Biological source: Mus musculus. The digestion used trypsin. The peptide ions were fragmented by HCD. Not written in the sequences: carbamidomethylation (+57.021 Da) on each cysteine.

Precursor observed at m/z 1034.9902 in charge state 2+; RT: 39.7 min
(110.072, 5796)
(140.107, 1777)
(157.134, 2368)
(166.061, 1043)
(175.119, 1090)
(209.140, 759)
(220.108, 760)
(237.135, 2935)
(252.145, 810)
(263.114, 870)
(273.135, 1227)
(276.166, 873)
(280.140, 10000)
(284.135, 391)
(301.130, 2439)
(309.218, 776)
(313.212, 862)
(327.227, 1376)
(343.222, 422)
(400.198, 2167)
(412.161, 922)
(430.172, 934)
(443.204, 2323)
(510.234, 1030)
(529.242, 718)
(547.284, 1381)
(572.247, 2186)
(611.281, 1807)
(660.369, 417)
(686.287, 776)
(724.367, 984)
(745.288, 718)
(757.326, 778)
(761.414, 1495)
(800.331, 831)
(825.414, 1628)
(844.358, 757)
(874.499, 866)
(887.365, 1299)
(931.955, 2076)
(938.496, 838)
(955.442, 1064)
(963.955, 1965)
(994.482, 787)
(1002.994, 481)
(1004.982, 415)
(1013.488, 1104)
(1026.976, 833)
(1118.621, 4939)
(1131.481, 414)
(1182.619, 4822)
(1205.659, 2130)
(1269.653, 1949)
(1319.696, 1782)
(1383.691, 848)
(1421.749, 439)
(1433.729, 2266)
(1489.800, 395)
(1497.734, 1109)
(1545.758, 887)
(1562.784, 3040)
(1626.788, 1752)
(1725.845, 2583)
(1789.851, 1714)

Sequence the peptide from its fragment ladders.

From precursor m/z 1034.9902 and charge 2+, the neutral mass comes to 2067.966 Da.

y ladder, read from the C-terminal end, beginning with water plus a proton (19.018):
y1 175.119: +156.101 = R
y2 276.166: +101.047 = T
y4 510.234: +234.068 = a gap (could be M(+15.99) + S, in either order)
y5 611.281: +101.047 = T
y6 724.367: +113.086 = L/I
y7 825.414: +101.047 = T
y8 938.496: +113.082 = L/I
y10 1182.619: +244.123 = a gap (could be F + P, or L/I + M, in either order)
y11 1269.653: +87.034 = S
y12 1383.691: +114.038 = N
y13 1497.734: +114.043 = N
y14 1626.788: +129.054 = E
y15 1789.851: +163.063 = Y
Step from the final y ion to the whole peptide (MH+): 279.12 = an unread stretch

The b series goes from the N-terminus, and its starting value is a proton (1.007):
b ion 280.140: +279.133 = an unread stretch
b ion 443.204: +163.064 = Y
b ion 572.247: +129.043 = E
b ion 686.287: +114.040 = N
b ion 800.331: +114.044 = N
b ion 887.365: +87.034 = S
b ion 1131.481: +244.116 = a gap (could be F + P, or L/I + M, in either order)

These singly charged ions give only part of the sequence: <279.133>YENNS<244.116>LTLT<234.068>TR. Any L could be I.

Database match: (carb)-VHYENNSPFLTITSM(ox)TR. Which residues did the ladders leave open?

279.133: (carb)-VH, 279.133 by calculation
244.116: PF, 244.121 by calculation
234.068: SM(ox), 234.067 by calculation
The whole peptide comes to 2067.968 Da, against 2067.966 measured.

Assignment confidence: high
What each peak is:
175.119: y1
276.166: y2
510.234: y4
611.281: y5
724.367: y6
825.414: y7
938.496: y8
1182.619: y10
1269.653: y11
1383.691: y12
1497.734: y13
1626.788: y14
1789.851: y15
963.955: y16 2+
280.140: b2
443.204: b3
572.247: b4
686.287: b5
800.331: b6
887.365: b7
1131.481: b9
547.284: y5-CH4SO
660.369: y6-CH4SO
761.414: y7-CH4SO
874.499: y8-CH4SO
1118.621: y10-CH4SO
1205.659: y11-CH4SO
1319.696: y12-CH4SO
1433.729: y13-CH4SO
1562.784: y14-CH4SO
1725.845: y15-CH4SO
931.955: y16-CH4SO 2+
955.442: y16-NH3 2+
252.145: a2
1002.994: precursor-CH4SO 2+
273.135: internal-HY-CO
301.130: internal-HY
412.161: internal-HYE-H2O
430.172: internal-HYE
110.072: imm. H